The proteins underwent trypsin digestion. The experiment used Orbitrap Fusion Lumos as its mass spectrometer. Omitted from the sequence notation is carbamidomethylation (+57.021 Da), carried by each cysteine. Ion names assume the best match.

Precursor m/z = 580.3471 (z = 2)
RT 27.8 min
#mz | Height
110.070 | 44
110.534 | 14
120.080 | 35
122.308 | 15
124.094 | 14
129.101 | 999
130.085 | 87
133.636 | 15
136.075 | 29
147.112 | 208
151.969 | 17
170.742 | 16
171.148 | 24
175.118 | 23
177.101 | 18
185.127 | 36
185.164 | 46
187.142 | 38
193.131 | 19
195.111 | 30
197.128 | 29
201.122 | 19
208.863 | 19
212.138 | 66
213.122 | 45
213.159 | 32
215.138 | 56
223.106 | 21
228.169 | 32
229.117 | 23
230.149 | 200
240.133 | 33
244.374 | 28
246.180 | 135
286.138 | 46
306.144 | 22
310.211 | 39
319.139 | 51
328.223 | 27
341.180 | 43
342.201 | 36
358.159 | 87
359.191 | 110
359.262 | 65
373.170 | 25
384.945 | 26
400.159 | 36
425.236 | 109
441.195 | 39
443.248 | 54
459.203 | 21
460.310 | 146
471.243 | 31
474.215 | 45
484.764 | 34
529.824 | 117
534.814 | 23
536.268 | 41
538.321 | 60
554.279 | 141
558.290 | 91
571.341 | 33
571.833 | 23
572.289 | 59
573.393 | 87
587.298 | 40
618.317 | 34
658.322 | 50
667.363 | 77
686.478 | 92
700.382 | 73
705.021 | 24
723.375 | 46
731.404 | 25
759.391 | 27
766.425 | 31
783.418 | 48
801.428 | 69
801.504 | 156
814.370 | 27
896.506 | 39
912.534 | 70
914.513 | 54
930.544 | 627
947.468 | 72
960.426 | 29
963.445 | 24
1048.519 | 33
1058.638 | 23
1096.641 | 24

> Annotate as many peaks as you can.
129.10 (y1-H2O), 930.54 (y8), 147.11 (y1), 230.15 (b2), 801.50 (y7), 460.31 (y4), 246.18 (y2), 529.82 (y9(2+)), 359.19 (b3), 686.48 (y6), 358.16 (int EDI), 573.39 (y5), 130.09 (y1-NH3), 700.38 (b6), 912.53 (y8-H2O), 801.43 (b7), 212.14 (b2-H2O), 359.26 (y3), 215.14 (int IT), 443.25 (int DIIT), 914.51 (b8), 783.42 (b7-H2O), 185.16 (int IV-CO), 474.22 (b4), 213.12 (b2-NH3), 341.18 (b3-H2O), 587.30 (b5), 310.21 (int IIT-H2O), 896.51 (b8-H2O), 187.14 (int IT-CO), 342.20 (int DII), 571.34 (p-H2O(2+)), 213.16 (int IV), 228.17 (y2-H2O), 471.24 (int EDII), 197.13 (int IT-H2O), 328.22 (int IIT), 373.17 (int KED), 1058.64 (y9), 571.83 (p-NH3(2+)), 229.12 (int DI), 201.12 (int DI-CO)

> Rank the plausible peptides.
TKEDIITIVK [0.99]

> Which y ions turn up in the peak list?
y1, y2, y3, y4, y5, y6, y7, y8 and y9.

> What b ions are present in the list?
b2, b3, b4, b5, b6, b7 and b8.